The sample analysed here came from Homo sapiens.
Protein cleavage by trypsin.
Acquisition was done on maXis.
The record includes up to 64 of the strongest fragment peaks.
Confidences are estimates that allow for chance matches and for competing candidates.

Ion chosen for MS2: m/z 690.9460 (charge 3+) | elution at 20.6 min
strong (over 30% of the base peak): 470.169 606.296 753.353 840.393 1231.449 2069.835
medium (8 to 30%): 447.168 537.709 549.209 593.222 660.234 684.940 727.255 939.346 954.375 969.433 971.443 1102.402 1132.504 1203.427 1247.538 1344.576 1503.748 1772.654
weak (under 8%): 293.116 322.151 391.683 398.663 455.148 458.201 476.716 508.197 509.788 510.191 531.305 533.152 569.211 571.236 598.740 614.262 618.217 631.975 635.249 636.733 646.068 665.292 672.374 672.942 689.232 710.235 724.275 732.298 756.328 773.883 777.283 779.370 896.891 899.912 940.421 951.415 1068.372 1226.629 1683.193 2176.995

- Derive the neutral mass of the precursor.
  The m/z less the proton mass (1.00728), all multiplied by 3, is 2069.816 Da.

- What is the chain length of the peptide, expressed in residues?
  16 residues in total.

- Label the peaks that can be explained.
    606.30 y5
  753.35 y6 +F
  840.39 y7 +S
  969.43 y8 +E
  1132.50 y9 +Y
  1247.54 y10 +D
  1344.58 y11 +P
  954.38 y15^2+
  727.26 b5
  939.35 b7 +PD
  470.17 b7^2+
  1102.40 b8 +Y
  1231.45 b9 +E
  951.42 y8-H2O
  476.72 y8-NH3^2+
  549.21 b4-H2O
  710.24 b5-NH3
  724.28 b11-H2O^2+
  684.94 prec-H2O^3+
  293.12 internal YE
  533.15 internal C[Carbamidomethyl]C[Carbamidomethyl]PD

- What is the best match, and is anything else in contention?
  YDKC[Carbamidomethyl]C[Carbamidomethyl]PDYESFC[Carbamidomethyl]AEVK - 0.99

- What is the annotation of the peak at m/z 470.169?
  m/z 470.169 is identified as b7^2+, representing the first 7 residues (YDKCCPD), charge 2+.

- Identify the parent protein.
  Isoform C of Proteoglycan 4 (PRG4, Q92954-3), residues 93 to 108.

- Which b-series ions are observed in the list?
  b5, b7, b8 and b9.

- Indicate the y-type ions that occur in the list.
  y5, y6, y7, y8, y9, y10, y11 and y15.